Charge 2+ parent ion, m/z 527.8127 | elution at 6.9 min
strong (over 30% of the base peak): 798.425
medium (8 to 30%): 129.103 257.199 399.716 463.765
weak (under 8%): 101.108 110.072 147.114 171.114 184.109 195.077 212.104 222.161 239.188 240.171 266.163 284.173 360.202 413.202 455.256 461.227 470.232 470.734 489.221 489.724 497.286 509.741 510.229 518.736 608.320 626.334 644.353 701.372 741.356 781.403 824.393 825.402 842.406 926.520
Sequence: KKPGGNLAGGR
Estimated confidence: secure
Formula: C44H79N17O13
Precursor error: +6.2 ppm
Bonds covered: 5 of 10
Protein: Uncharacterized protein (C3Y92_20560, A0A4P6HQR3)
Observed mass: 1053.611 Da
Order taken from the database: G5-L7, A8-R11
Ions assigned: {"360.20": "y4", "644.35": "y7 +GNL", "701.37": "y8 +G", "798.43": "y9 +P", "399.72": "y9²⁺", "926.52": "y10 +K", "463.77": "y10²⁺", "257.20": "b2 +KK", "781.40": "y9-NH3", "455.26": "y10-NH3²⁺", "239.19": "b2-H2O", "240.17": "b2-NH3", "101.11": "a1", "212.10": "internal-PGG"}

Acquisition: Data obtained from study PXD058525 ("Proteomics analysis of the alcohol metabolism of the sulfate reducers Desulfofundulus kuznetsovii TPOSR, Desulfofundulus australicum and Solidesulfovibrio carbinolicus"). Digest: trypsin. Instrument: Orbitrap Exploris 480, HCD.